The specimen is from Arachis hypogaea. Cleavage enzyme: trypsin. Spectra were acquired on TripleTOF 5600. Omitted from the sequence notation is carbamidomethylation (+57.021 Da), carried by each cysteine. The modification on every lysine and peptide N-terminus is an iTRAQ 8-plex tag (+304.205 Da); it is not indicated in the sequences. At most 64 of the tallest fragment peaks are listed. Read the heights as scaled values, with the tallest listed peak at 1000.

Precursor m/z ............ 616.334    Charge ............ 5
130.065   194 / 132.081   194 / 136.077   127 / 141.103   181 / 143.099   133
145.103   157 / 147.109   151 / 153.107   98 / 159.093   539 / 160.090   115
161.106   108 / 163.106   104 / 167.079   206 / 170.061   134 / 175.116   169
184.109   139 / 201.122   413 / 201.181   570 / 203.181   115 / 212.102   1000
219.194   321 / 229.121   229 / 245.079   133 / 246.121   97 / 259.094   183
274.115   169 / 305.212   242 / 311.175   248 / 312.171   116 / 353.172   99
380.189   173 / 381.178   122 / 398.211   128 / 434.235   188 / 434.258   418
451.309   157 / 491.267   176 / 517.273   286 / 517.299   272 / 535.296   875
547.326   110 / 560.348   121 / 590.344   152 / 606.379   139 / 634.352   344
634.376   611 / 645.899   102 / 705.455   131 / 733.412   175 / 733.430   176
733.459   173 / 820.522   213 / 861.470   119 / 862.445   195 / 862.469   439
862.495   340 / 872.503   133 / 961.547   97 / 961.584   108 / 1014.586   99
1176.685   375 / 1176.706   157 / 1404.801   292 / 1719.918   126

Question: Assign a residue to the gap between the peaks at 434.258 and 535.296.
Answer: The spacing of 101.038 matches threonine (T), whose residue mass is 101.048.

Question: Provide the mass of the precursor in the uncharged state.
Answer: By the relation M = (m/z − 1.00728) × 5, M is 3076.634 Da.

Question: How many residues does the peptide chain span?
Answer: Residue count: 22.

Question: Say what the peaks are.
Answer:
y1 +R	175.116
y4 +NVK	820.522
y7²⁺ +GLE	560.348
y8 +G	1176.706
y10 +DI	1404.801
y12 +WE	1719.918
b1 +E	434.258
b2 +T	535.296
b3 +V	634.376
b4 +V	733.430
b5 +E	862.495
b6 +V	961.547
b2-H2O	517.299
a3	606.379
W immonium	159.093
cleaved tag	305.212

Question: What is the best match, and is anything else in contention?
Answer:
* ETVVEVPNVSWEDIGGLENVKR (99%)

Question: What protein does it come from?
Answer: Cell division cycle protein 48 (Ahy_A06g028577, A0A445CRD7), residues 481 to 502 (other genes whose proteins hold it: 2).